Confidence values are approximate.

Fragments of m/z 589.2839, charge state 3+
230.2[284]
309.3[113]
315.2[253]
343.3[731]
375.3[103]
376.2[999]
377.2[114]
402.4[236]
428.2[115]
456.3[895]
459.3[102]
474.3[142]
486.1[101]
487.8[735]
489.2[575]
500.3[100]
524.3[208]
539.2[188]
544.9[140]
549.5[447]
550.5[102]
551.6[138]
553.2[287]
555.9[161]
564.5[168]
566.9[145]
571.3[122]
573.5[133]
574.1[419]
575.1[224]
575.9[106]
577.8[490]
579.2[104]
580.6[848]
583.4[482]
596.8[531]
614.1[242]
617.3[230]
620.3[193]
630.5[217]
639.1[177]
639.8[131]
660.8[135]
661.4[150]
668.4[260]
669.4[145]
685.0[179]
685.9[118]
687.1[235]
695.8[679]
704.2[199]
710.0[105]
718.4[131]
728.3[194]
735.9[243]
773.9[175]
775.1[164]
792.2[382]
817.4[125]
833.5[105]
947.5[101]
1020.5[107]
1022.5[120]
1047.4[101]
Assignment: SNEDQSMGNWQIK(+229.16) [near certain]
Mods: a TMT 6/10/11-plex tag on K13
Bonds covered: 10 of 12
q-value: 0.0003
Protein: Prelamin-A/C (LMNA, P02545)
Assigned peaks: 376.2: y1, 487.8: y6^2, 695.8: b12^2, 489.2: y2, 596.8: y8^2, 583.4: prec-H2O^3, 574.1: b5, 792.2: b7, 553.2: y7^2, 402.4: y4^2, 617.3: y3, 639.1: b11^2, 660.8: y9^2, 718.4: y10^2, 377.2: y1 isotope, 309.3: y3^2, 459.3: y5^2

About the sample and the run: Taxon: Homo sapiens. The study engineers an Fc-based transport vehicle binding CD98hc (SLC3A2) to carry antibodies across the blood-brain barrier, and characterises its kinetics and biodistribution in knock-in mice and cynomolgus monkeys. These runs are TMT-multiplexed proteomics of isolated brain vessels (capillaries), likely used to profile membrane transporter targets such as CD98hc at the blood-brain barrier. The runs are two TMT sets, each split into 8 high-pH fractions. The sample was digested using trypsin. The spectra come from Orbitrap Fusion, and fragmentation was by CID. Low-resolution MS/MS; allow 0.5 m/z on fragment masses.